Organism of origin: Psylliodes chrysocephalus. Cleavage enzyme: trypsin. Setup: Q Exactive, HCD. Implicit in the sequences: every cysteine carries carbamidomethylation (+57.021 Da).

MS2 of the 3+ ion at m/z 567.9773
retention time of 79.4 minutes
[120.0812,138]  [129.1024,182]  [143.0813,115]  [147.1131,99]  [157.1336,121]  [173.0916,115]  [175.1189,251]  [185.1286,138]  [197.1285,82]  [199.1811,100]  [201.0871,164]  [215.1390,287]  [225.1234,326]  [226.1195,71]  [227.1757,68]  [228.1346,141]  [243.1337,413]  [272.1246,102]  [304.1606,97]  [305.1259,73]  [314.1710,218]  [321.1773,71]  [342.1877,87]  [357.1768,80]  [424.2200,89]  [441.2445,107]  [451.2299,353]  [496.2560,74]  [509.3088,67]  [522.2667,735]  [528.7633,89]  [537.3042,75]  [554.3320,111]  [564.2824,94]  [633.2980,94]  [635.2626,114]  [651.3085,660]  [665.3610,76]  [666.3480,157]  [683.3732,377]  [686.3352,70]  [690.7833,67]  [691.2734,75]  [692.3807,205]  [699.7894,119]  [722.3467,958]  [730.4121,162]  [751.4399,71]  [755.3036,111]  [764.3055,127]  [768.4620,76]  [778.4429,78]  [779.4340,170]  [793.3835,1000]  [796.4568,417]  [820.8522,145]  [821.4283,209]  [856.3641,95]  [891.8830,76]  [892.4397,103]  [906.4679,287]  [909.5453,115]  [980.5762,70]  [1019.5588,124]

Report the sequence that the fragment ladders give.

The 3+ precursor ion, m/z 567.9773, has neutral mass 1700.910 Da.

Stepping through the y ions from the C-terminus, beginning from water plus a proton (19.018):
y1 175.1189: +156.1011 = R
y2 304.1606: +129.0417 = E
y3 451.2299: +147.0693 = F
y4 522.2667: +71.0368 = A
y5 651.3085: +129.0418 = E
y6 722.3467: +71.0382 = A
y7 793.3835: +71.0368 = A
y8 906.4679: +113.0844 = L/I
y9 1019.5588: +113.0909 = L/I
Remainder from the last y ion to MH+: 682.36 = an unresolved gap

The b series goes from the N-terminus, and its starting value is a proton (1.007):
b? 228.1346: +227.1273 = a gap consistent with A + R, or L/I + N, or Q + V
b? 441.2445: +213.1099 = a gap consistent with G + R, or N + V
b? 554.3320: +113.0875 = L/I
b? 683.3732: +129.0412 = E
b? 796.4568: +113.0836 = L/I
b? 909.5453: +113.0885 = L/I
b? 980.5762: +71.0309 = A

From these steps alone: (227.1273 Da)(213.1099 Da)LELLAAEAFER. L is written for L/I.

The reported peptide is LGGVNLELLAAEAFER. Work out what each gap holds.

Gap 227.1273 -> LGG (227.127)
Gap 213.1099 -> VN (213.111)
The peptide's calculated mass is 1700.910 Da.

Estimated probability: 99%
Peak labels: 120.08 [F immonium], 143.08 [internal-AA], 157.13 [internal-LA-CO], 173.09 [internal-AE-CO], 175.12 [y1], 185.13 [internal-LA], 199.18 [internal-LL-CO], 201.09 [internal-AE], 215.14 [internal-LE-CO], 225.12 [internal-LE-H2O], 226.12 [y3++], 227.18 [internal-LL], 228.13 [b3], 243.13 [internal-LE], 272.12 [internal-AAE], 304.16 [y2], 357.18 [internal-NLE], 424.22 [b5-NH3], 441.24 [b5], 451.23 [y3], 522.27 [y4], 537.30 [b6-NH3], 554.33 [b6], 633.30 [y5-H2O], 651.31 [y5], 665.36 [b7-H2O], 666.35 [b7-NH3], 683.37 [b7], 722.35 [y6], 768.46 [a8], 778.44 [b8-H2O], 779.43 [b8-NH3], 793.38 [y7], 796.46 [b8], 906.47 [y8], 909.55 [b9], 980.58 [b10], 1019.56 [y9]